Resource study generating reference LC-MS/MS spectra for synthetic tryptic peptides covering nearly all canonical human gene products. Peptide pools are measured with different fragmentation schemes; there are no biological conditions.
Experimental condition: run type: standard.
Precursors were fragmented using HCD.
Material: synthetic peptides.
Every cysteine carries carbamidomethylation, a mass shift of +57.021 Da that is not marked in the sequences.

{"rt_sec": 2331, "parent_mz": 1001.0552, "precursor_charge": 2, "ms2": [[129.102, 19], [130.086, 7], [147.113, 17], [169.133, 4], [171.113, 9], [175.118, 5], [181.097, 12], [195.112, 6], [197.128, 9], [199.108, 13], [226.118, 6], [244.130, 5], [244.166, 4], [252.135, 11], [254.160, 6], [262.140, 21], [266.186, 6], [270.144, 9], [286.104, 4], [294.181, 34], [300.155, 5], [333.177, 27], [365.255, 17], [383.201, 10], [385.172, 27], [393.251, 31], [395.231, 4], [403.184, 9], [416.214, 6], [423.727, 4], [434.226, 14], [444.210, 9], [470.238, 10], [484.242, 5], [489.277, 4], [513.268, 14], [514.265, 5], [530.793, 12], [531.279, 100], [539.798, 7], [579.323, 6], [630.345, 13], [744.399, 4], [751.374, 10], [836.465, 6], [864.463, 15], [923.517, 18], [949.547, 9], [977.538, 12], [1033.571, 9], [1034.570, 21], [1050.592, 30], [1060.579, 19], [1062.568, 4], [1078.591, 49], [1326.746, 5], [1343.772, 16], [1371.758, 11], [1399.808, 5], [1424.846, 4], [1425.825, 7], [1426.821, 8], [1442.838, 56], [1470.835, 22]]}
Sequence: RPESPPSILTPPVVPTADK [very high, 99%]
Modified residues: none
Matched intensity: 84%
Order taken from the database: R1-P2, P5-S7, P11-V13
Annotation:
129.102 → y1-18
130.086 → y1-17
147.113 → y1
169.133 → int PV-28
171.113 → int TP-28
181.097 → int TP-18
195.112 → int PP
197.128 → int PV
199.108 → int TP
244.130 → y2-18
252.135 → int PTA-18
254.160 → b2
262.140 → y2
270.144 → int PTA
294.181 → int PPV
333.177 → y3
383.201 → b3
385.172 → int PTAD
393.251 → int PPVV
395.231 → int PPSI
416.214 → y4-18
434.226 → y4
470.238 → b4
489.277 → b9^2
513.268 → y5-18
530.793 → b10-18^2
531.279 → y5
539.798 → b10^2
579.323 → b11-18^2
630.345 → y6
751.374 → b7
836.465 → a8
864.463 → b8
923.517 → y9
949.547 → a9
977.538 → b9
1050.592 → a10
1060.579 → b10-18
1078.591 → b10
1343.772 → a13
1371.758 → b13
1442.838 → a14
1470.835 → b14